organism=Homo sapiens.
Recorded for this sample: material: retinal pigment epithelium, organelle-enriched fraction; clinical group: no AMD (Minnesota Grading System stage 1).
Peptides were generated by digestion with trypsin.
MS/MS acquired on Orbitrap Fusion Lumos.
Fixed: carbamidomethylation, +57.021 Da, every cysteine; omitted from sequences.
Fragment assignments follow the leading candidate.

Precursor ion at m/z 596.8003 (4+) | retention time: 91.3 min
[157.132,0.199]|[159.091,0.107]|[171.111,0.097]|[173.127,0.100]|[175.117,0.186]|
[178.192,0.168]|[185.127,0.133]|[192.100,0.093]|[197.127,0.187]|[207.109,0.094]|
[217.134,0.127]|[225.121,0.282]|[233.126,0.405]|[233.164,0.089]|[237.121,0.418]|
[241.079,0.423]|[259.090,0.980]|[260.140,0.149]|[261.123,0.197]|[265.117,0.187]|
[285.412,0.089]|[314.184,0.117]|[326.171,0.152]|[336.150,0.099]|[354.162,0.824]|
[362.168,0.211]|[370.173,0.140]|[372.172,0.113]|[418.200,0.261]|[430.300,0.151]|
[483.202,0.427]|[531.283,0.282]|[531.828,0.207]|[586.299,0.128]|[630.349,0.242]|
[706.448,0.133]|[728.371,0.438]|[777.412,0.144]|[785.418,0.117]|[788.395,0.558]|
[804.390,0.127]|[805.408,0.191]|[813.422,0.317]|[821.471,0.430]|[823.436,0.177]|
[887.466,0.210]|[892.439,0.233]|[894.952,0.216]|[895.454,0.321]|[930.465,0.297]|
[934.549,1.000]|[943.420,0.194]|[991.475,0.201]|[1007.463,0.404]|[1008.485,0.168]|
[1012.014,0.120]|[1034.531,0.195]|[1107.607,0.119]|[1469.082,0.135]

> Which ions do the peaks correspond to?
788.40 y6, 887.47 y7, 1034.53 y8, 586.30 y9^2, 728.37 y12^2, 813.42 y14^2, 894.95 y15^2, 930.47 y16^2, 261.12 b2, 362.17 b3, 233.13 a2, 336.15 int TYA, 895.45 y15^2 M+1

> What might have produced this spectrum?
PYTYAYGLGLNHFVPDRLCK (confidence 99%)

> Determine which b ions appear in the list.
b2 and b3.

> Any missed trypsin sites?
Cleavage was missed after R17, for a total of 1.

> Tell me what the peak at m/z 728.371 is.
Peak m/z 728.371 -> y12^2: the last 12 residues (GLNHFVPDRLCK), charge 2+.

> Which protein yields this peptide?
Retinoid isomerohydrolase (RPE65, Q16518), residues 430 to 449.